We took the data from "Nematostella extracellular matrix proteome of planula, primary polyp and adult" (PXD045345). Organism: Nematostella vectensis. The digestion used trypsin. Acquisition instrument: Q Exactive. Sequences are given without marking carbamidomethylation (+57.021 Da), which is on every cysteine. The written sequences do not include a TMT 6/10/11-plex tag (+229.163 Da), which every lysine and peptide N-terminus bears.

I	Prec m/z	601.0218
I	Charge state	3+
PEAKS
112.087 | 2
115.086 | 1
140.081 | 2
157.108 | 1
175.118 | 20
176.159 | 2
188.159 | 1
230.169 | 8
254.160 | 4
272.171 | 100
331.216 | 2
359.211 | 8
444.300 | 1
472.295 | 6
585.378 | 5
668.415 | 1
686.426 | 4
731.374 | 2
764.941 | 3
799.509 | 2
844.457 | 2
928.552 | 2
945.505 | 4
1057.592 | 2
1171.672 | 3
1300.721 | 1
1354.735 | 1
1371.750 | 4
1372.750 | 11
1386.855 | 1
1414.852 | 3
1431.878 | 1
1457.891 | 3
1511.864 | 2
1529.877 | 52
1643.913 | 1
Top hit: ELLTLEEKDPR
ID confidence: very high
Modified residues: only the fixed ones; Theoretical neutral mass: 1800.0399 Da; Intensity explained: 85%; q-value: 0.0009; Precursor neutral mass: 1800.044 Da; Stretches of unproven order: none
Annotated peaks: 112.09 imm(R-NH3), 157.11 y1-H2O, 175.12 y1, 230.17 whole tag, 254.16 y2-H2O, 272.17 y2, 331.22 a1, 359.21 b1, 444.30 a2, 472.30 b2, 585.38 b3, 668.42 b4-H2O, 686.43 b4, 731.37 internal EEKD, 799.51 b5, 928.55 b6, 1057.59 b7, 1386.86 a8, 1414.85 b8, 1511.86 b9-H2O, 1529.88 b9